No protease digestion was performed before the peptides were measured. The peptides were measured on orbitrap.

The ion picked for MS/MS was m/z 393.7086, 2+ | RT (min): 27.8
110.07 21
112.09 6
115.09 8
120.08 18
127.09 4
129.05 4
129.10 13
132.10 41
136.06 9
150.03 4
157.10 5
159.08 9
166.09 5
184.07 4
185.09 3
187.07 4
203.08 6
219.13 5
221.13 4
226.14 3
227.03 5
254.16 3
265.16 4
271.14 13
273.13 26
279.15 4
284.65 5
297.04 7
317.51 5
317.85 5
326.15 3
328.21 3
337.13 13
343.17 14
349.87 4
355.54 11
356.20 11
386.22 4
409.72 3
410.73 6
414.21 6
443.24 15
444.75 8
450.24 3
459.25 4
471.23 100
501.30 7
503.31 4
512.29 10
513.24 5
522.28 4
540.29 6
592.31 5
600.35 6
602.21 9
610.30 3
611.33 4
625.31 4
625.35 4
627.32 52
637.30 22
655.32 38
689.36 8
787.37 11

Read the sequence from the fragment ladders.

The precursor at m/z 393.7086 with charge 2+ has a neutral mass of 785.403 Da.

y-ion series, C-terminus onward, starting at 19.018 (water plus a proton):
y1 132.10: +113.08 = L/I
y2 219.13: +87.03 = S
y? 600.35: +381.22 = a stretch of undetermined residues
Last y ion to whole peptide (MH+): 186.06 = possibly W, or A + D, or E + G

From a start of one proton (1.007), the b ions read from the N-terminal end:
b? 187.07: +186.06 = possibly W, or A + D, or E + G
b? 343.17: +156.10 = R
b? 414.21: +71.04 = A
b? 471.23: +57.02 = G
b? 655.32: +184.09 = possibly P + S
Subtracting water and the last b ion from MH+: 113.08 = L/I

Across the two ladders, b 471.23 to the complement of y 219.13: 97.06 = P

Putting the steps together: [gap 186.06]RAGPSL. This is not a full sequence. Read L as L or I.

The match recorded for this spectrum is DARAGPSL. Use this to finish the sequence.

The gap of 186.06 is DA, calculated 186.064.
Calculated mass 785.403 Da; observed 785.403 Da.

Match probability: 0.99
Matched peaks: y1 (132.10); y2 (219.13); y6 (600.35); b2 (187.07); b3 (343.17); b4 (414.21); b5 (471.23); b6(2+) (284.65); b7 (655.32); b3-NH3 (326.15); b7-H2O (637.30); a2 (159.08); a4 (386.22); a5 (443.24); a7 (627.32); ARAG internal (356.20); imm. R-NH3 (112.09)